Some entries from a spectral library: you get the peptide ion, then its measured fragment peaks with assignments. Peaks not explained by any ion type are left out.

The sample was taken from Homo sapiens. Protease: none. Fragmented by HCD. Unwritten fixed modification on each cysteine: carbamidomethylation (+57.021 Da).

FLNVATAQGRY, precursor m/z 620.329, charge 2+
120.080: 816 F immonium
233.165: 711 a2
261.159: 269 b2
375.203: 524 b3
523.261: 276 y4
594.299: 339 y5
695.348: 525 y6
766.384: 1000 y7
865.451: 405 y8
979.498: 816 y9
Estimated confidence: 99%

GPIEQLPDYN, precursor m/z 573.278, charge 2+
133.061: 582 y1
136.075: 1000 Y immonium
155.082: 109 b2
240.171: 134 a3
279.098: 180 y2-NH3
296.124: 339 y2
326.171: 152 LPD internal
376.149: 113 PDY internal
397.207: 178 b4
491.176: 249 y4-NH3
508.203: 863 y4
525.268: 122 b5
564.269: 222 parent-H2O++
610.357: 117 a6
620.336: 108 b6-H2O
638.350: 446 b6
850.432: 239 b8
1013.495: 256 b9
Estimated confidence: 99%